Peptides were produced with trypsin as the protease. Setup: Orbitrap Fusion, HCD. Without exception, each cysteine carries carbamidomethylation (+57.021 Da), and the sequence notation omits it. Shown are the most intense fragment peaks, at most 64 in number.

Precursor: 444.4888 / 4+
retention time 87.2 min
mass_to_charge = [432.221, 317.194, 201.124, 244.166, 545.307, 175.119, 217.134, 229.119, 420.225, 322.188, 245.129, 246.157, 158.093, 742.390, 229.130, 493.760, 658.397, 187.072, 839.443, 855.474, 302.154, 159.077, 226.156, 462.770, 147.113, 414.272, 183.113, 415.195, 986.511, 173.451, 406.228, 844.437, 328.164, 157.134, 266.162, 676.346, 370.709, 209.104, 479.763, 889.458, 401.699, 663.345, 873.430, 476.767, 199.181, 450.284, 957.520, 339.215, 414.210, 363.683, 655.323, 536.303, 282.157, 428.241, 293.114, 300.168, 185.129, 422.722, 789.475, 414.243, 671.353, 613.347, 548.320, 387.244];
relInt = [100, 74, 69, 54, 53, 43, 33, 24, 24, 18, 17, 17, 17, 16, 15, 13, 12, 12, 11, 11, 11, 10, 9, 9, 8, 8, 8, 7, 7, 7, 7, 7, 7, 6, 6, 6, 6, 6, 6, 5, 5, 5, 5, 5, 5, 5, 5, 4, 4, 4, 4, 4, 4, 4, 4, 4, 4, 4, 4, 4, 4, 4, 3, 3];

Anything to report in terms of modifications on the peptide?
None.

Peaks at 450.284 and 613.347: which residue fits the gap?
Subtraction gives 163.063, which matches the residue mass of tyrosine (Y) (163.063).

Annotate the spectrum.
[(432.22, "y4"), (317.19, "y3"), (201.12, "LD-CO internal"), (545.31, "y5"), (175.12, "y1"), (217.13, "b4-NH3^2"), (229.12, "LD internal"), (322.19, "b3"), (245.13, "PF internal"), (246.16, "y2"), (158.09, "y1-NH3"), (742.39, "b6"), (229.13, "y2-NH3"), (187.07, "DA internal"), (855.47, "b7"), (159.08, "DA-CO internal"), (415.20, "y4-NH3"), (157.13, "a2"), (266.16, "HK internal"), (676.35, "y6"), (209.10, "AH internal"), (476.77, "b8^2"), (450.28, "b4"), (414.21, "y4-H2O"), (428.24, "b7^2"), (293.11, "YE internal"), (300.17, "y3-NH3"), (185.13, "b2"), (613.35, "b5")]

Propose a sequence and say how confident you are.
IAHKYEIPFMLDAAR
Est. probability: 99%

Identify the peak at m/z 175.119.
At m/z 175.119 the ion is y1, which denotes the last residue (R), charge 1+.

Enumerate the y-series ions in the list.
y1, y2, y3, y4, y5 and y6.

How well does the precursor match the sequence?
Calculated m/z 444.4882 implies an error of +1.4 ppm.

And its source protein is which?
Beta-eliminating lyase (tnaA, D5RF17), residues 266 to 280.